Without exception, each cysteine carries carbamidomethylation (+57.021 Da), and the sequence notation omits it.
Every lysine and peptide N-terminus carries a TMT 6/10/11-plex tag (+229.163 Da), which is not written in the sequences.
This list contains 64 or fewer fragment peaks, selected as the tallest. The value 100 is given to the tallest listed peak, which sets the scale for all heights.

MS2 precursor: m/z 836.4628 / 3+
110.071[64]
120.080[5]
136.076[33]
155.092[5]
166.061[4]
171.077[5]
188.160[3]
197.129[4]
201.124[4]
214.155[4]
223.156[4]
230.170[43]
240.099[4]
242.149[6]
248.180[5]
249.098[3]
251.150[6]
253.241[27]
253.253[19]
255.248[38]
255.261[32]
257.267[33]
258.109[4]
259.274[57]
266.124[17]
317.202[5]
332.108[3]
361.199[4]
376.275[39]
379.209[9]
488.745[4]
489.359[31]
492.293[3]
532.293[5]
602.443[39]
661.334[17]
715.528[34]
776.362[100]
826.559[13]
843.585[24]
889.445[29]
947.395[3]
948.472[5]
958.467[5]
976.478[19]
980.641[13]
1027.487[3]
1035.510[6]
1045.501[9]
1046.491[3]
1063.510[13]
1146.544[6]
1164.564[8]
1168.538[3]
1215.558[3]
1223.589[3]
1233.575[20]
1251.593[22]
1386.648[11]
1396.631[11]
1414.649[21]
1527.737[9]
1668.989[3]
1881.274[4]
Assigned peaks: 376.275 [y1 +K]; 489.359 [y2 +L]; 602.443 [y3 +L]; 715.528 [y4 +L]; 843.585 [y5 +Q]; 980.641 [y6 +H]; 317.202 [b1 +S]; 532.293 [b3 +QS]; 661.334 [b4 +E]; 776.362 [b5 +D]; 889.445 [b6 +L]; 976.478 [b7 +S]; 1063.510 [b8 +S]; 1164.564 [b9 +T]; 1251.593 [b10 +S]; 1414.649 [b11 +Y]; 1527.737 [b12 +L]; 826.559 [y5-17]; 958.467 [b7-18]; 1045.501 [b8-18]; 1046.491 [b8-17]; 1146.544 [b9-18]; 1233.575 [b10-18]; 1396.631 [b11-18]; 1035.510 [a8]; 1223.589 [a10]; 1386.648 [a11]; 201.124 [int LS]; 214.155 [int QL-28]; 223.156 [int LH-28]; 242.149 [int QL]; 251.150 [int LH]; 266.124 [int HQ]; 332.108 [int SED]; 379.209 [int LHQ]; 492.293 [int LHQL]; 110.071 [imm(H)]; 136.076 [imm(Y)]; 230.170 [cleaved tag]
Possible peptides:
1. SQSEDLSSTSYLHQLLLK: secure
Modifications: only the fixed ones
Formula: C105[13C]8H185N25[15N]2O36
Theoretical neutral mass: 2506.3685 Da
Matched intensity: 72%
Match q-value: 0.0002
Protein: Acyl-coenzyme A oxidase (MGAL_10B014494, A0A8B6F498)
Neutral mass: 2506.367 Da
Stretches of unproven order: Q2-S3

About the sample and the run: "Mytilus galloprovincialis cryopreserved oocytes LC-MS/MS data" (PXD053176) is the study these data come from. Source organism: Mytilus galloprovincialis. The sample: material: oocytes; multiplexed conditions: seawater control, DMSO 1.5 M, ethylene glycol 1.5 M, each cryoprotectant with flash freezing or monitored slow freezing; fraction: 7. For digestion, trypsin was used. Measured on LTQ Orbitrap Elite.